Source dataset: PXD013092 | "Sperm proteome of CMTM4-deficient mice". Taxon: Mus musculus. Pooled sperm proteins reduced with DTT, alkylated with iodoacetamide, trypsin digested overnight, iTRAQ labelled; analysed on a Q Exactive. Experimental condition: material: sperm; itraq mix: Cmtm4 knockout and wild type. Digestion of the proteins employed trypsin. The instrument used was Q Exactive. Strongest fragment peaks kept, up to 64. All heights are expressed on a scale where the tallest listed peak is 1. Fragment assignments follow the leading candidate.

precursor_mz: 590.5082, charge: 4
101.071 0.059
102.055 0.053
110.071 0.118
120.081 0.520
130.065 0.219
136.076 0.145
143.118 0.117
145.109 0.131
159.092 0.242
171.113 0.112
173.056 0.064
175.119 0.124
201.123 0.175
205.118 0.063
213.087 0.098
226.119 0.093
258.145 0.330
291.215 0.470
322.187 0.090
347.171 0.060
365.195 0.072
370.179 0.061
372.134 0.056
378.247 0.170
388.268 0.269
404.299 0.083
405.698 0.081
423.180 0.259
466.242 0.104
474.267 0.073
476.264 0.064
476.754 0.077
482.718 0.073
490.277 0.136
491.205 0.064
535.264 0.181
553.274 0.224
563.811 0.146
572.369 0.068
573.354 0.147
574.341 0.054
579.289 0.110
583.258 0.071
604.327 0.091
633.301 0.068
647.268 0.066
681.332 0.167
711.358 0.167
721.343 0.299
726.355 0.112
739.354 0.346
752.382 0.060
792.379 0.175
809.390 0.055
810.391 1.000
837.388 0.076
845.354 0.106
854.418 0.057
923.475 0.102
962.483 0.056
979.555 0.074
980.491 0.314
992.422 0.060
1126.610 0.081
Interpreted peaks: 175.119 is y1; 322.187 is y2; 226.119 is y3 2+; 579.289 is y4; 726.355 is y5; 854.418 is y6; 583.258 is b4; 845.354 is b6; 423.180 is b6 2+; 992.422 is b7; 647.268 is b9 2+; 837.388 is y6-NH3; 101.071 is immonium Q; 102.055 is immonium E; 110.071 is immonium H; 120.081 is immonium F; 159.092 is immonium W; 145.109 is intact tag
Peptide candidates:
1. [+144.1021]-N[+0.9840]GHEFDFWDPDQFQEFR (prob. 95%)
Molecular formula: C106[13C]3H139N26[15N]O33
Calculated mass: 2358.0100 Da
Intensity explained: 25%
Taxon: Mus musculus
Measured neutral mass: 2358.004 Da
Order taken from the database: N1-E4, F5-D6, W8-D9, P10-D11